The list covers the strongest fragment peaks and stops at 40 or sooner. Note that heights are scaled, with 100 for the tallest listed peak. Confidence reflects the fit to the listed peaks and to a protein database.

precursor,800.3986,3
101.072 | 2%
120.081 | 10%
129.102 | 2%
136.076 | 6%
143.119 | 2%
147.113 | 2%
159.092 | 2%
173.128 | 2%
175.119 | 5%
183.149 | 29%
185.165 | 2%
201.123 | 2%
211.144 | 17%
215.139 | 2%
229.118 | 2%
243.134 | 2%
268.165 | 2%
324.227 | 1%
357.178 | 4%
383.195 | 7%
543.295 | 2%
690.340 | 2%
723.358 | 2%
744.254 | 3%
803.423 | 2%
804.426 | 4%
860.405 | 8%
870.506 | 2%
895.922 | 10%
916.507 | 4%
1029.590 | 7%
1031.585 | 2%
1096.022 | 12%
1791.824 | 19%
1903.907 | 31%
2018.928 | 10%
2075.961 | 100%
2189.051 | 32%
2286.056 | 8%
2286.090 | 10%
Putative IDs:
* LPIGDIATQYFADRDIFC(+57.02)AGR 0.90
Mods: carbamidomethylation on C18 | Chemical formula: C107H163N29O32S | Calculated monoisotopic mass: 2398.1740 Da | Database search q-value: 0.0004 | Taxon: Trypanosoma brucei | Measured neutral mass: 2398.174 Da | Order taken from the database: T8-D15, I16-G20
Annotated peaks: Q immonium 101.072, F immonium 120.081, Y immonium 136.076, y1 175.119, a2 183.149, DI-CO internal 201.123, b2 211.144, DI internal 229.118, PIG internal 268.165, b3 324.227, GDIA internal 357.178, PIGD internal 383.195, y6 723.358, y14²⁺ 860.405, y15²⁺ 895.922, y16 1903.907, y17 2018.928, y18 2075.961, y19 2189.051, y20 2286.090

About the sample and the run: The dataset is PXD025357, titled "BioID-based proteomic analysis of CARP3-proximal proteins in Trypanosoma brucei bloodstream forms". Taxonomy: Trypanosoma brucei. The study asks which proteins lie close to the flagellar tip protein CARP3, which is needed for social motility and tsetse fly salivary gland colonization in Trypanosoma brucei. Experimental condition: material: cells; time: bloodstream form. The digest was prepared with trypsin. Tandem mass spectra were obtained on Q Exactive. Charge deconvolution was applied to those fragments whose charge was readable.